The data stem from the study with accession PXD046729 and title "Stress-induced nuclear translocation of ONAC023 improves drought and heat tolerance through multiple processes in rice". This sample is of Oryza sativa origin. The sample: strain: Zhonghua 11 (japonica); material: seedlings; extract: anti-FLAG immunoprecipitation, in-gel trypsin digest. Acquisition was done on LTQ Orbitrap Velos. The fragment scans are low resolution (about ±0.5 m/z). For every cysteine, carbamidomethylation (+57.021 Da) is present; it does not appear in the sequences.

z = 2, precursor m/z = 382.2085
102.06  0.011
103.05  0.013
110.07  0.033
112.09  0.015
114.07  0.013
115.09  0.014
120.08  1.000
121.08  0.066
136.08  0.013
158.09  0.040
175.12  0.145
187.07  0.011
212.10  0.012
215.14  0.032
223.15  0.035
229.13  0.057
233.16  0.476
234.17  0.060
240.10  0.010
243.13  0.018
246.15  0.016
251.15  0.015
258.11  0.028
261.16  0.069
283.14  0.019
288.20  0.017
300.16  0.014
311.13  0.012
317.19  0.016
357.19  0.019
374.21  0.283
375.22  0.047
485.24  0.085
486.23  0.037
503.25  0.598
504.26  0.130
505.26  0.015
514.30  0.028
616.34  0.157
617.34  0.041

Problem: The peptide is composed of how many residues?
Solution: 7 residues.

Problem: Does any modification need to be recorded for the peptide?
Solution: Yes; oxidation on M1.

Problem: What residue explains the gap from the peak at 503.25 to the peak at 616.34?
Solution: Subtraction gives 113.09, which matches the residue mass of leucine or isoleucine (L/I) (113.08).

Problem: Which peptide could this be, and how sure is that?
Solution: M(+15.99)LGALSR, firm

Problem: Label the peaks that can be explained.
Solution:
mz,ion
120.08,a1
503.25,y5
233.16,a2
616.34,y6
175.12,y1
504.26,y5 iso1
485.24,y5-H2O
261.16,b2
375.22,y3
617.34,y6 iso1
158.09,y1-NH3

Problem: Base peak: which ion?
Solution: You are looking at a1 at m/z 120.08, which corresponds to the first residue (M), charge 1+, minus CO.

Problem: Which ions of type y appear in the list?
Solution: y1, y3, y5 and y6.